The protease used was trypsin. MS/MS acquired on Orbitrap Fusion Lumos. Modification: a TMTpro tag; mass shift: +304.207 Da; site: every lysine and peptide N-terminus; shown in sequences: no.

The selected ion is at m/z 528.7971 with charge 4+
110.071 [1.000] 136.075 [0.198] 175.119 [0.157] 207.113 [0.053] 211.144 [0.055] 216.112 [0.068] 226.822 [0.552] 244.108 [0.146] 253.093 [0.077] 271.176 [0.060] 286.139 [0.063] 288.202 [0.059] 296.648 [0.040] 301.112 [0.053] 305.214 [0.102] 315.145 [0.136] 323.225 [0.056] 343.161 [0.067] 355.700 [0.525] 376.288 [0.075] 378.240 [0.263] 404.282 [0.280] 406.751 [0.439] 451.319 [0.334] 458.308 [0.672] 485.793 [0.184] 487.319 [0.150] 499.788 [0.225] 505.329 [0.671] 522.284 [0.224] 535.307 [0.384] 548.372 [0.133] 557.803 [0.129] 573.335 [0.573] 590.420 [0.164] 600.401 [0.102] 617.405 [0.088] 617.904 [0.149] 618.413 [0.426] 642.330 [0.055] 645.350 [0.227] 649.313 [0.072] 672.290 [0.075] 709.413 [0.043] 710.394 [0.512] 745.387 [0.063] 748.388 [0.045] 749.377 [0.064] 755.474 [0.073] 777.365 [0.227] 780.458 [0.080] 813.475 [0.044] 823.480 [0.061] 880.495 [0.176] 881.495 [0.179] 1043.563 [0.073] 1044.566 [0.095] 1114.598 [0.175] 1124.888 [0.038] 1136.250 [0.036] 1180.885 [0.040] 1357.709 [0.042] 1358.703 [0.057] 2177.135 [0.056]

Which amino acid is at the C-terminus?
R, arginine.

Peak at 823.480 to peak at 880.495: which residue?
The distance between the peaks is 57.015, which fits the residue mass of glycine (G), 57.021.

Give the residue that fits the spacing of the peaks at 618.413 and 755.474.
The gap comes to 137.061. The residue that fits is histidine (H), residue mass 137.059.

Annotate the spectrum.
ion	m/z
immonium H	110.071
immonium Y	136.075
y1	175.119
internal-GW-CO	216.112
internal-GW	244.108
internal-HD	253.093
y2-NH3	271.176
internal-DGL	286.139
y2	288.202
cleaved tag	305.214
internal-GWA	315.145
y6(2+)	355.700
a1	376.288
b4(2+)	378.240
b1	404.282
b5(2+)	406.751
y4	458.308
b2-H2O	487.319
b6(2+)	499.788
b2	505.329
y9(2+)	522.284
b7(2+)	535.307
y10(2+)	557.803
y5	573.335
a3	590.420
b3-H2O	600.401
b3	618.413
y11-NH3(2+)	642.330
b9(2+)	645.350
y6	710.394
b4	755.474
y7	823.480
y8	880.495
y8 13C	881.495
y9	1043.563
y9 13C	1044.566
y10	1114.598
y12	1357.709
y12 13C	1358.703

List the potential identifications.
{"VTIHGWAYGIHDGLLR": "99%"}

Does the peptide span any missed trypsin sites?
None.